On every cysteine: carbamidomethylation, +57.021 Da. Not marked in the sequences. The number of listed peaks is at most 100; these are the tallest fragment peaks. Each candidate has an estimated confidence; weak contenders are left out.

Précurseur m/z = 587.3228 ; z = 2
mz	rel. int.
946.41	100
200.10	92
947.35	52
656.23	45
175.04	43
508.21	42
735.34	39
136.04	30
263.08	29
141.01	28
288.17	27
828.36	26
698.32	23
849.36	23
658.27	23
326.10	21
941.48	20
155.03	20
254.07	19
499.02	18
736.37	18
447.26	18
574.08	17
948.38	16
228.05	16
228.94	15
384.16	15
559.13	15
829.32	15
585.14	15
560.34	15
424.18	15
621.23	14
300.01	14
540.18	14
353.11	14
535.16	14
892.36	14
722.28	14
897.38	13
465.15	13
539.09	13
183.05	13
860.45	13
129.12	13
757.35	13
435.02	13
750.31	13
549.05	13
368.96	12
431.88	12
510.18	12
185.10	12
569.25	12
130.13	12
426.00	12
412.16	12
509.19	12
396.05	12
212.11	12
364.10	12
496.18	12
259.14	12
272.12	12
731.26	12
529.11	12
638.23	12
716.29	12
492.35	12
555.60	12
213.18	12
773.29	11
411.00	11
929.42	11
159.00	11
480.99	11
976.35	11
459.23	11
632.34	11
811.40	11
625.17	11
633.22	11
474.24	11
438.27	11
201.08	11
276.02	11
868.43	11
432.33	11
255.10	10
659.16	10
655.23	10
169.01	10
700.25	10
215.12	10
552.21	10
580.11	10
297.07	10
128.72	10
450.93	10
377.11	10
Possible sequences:
1. NIPNNIYLGR - secure
Modifications: none | Chemical formula: C52H84N16O15 | Monoisotopic mass: 1172.6302 Da | Bond coverage: 6 of 9 | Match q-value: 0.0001 | Measured neutral mass: 1172.631 Da | Stretches of unproven order: N1-I2, Y7-G9
Labelled peaks: 136.04 (immonium Y) | 175.04 (y1) | 200.10 (a2) | 228.05 (b2) | 297.07 (a3) | 508.21 (y4) | 509.19 (y4 M+1) | 535.16 (b5-H2O) | 621.23 (y5) | 735.34 (y6) | 736.37 (y6 M+1) | 849.36 (y7) | 929.42 (y8-NH3) | 946.41 (y8) | 947.35 (y8 M+1)

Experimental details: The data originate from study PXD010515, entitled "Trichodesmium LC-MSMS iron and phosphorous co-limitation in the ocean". Organism(s): Trichodesmium erythraeum IMS101. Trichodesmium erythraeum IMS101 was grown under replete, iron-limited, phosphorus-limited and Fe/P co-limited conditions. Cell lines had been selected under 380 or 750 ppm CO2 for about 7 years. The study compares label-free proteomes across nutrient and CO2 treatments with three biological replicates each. Sample conditions: strain: IMS101. The digestion used trypsin. The mass spectrometer used for acquisition was Orbitrap Fusion. The fragment scans are low resolution (about ±0.5 m/z).